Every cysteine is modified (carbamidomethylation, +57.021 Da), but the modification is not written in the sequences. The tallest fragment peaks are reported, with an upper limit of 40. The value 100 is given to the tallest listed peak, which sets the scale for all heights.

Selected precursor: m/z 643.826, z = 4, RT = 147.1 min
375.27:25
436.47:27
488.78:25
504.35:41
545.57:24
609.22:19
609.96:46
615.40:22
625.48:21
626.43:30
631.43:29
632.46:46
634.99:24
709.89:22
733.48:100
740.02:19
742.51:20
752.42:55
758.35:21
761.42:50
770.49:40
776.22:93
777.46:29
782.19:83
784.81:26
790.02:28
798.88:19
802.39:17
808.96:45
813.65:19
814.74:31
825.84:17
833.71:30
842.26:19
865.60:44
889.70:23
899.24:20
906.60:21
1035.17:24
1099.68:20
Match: IDFSSILETFKDSLSQEQEVTR
Reliability: confident, 99%
Runners-up: -
Chemical formula: C112H178N28O41; Monoisotopic mass: 2571.2704 Da; Bond coverage: 8 of 21; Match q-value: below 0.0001; Order taken from the database: I1-D2, F3-L7, E8-S13, S15-Q16, V20-R22
Peak identities:
375.27:25 (y3)
436.47:27 (n/a)
488.78:25 (y8(2+))
504.35:41 (y4)
545.57:24 (y9(2+))
609.22:19 (n/a)
609.96:46 (n/a)
615.40:22 (y5-17)
625.48:21 (n/a)
626.43:30 (n/a)
631.43:29 (n/a)
632.46:46 (y5)
634.99:24 (n/a)
709.89:22 (n/a)
733.48:100 (y19(3+) or b13-18(2+))
740.02:19 (n/a)
742.51:20 (b13(2+))
752.42:55 (n/a)
758.35:21 (n/a)
761.42:50 (y6)
770.49:40 (n/a)
776.22:93 (b7 or y20-18(3+))
777.46:29 (n/a)
782.19:83 (y20(3+))
784.81:26 (n/a)
790.02:28 (b14-18(2+))
798.88:19 (b14(2+))
802.39:17 (n/a)
808.96:45 (n/a)
813.65:19 (n/a)
814.74:31 (n/a)
825.84:17 (n/a)
833.71:30 (b15-18(2+))
842.26:19 (n/a)
865.60:44 (n/a)
889.70:23 (n/a)
899.24:20 (y15(2+))
906.60:21 (b16(2+))
1035.17:24 (b18(2+))
1099.68:20 (n/a)

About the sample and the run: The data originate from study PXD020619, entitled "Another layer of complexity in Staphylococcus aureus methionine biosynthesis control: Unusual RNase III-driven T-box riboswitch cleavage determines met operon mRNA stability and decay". The sample material stems from Staphylococcus aureus subsp. aureus str. Newman. Protein cleavage by trypsin. Dissociation method: CID. MS2 resolution: low (0.5 m/z tolerance).